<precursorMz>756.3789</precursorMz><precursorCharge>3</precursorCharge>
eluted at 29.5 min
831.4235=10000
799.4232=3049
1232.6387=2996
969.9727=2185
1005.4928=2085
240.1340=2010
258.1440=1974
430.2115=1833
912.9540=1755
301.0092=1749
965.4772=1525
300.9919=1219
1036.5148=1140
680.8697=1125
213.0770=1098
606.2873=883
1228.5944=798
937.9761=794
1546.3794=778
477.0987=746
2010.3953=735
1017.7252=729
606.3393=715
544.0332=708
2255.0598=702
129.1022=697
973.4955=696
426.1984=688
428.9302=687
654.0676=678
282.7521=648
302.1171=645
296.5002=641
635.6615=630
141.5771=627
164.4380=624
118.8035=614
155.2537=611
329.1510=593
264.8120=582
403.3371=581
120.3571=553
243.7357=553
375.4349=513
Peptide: GSLANYPGM(ox)KPVAETETK(lac)ASK
Confidence in the match: very weak, 35%
Matched peaks: 831.4235 [y15²⁺] | 799.4232 [y15-CH4SO²⁺] | 1232.6387 [y11] | 969.9727 [y17²⁺] | 1005.4928 [y18²⁺] | 240.1340 [b3-H2O] | 258.1440 [b3] | 430.2115 [internal-PGM(ox)K] | 912.9540 [y16²⁺] | 965.4772 [y8] | 1036.5148 [y9] | 680.8697 [y12²⁺] | 606.2873 [b6] | 937.9761 [y17-CH4SO²⁺] | 606.3393 [y5] | 129.1022 [y1-H2O] | 973.4955 [y18-CH4SO²⁺] | 426.1984 [b5-NH3] | 302.1171 [internal-PGM(ox)]

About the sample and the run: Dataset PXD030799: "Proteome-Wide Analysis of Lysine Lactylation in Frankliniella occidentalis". Species: Frankliniella sp. BIOUG14947-G11. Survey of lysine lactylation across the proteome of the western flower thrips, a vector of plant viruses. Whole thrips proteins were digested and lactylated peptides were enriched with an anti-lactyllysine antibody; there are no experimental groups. Sample conditions: material: whole insect; extract: anti-lactyllysine immunoaffinity enrichment. The protease here was trypsin. These are HCD spectra acquired on Q Exactive HF.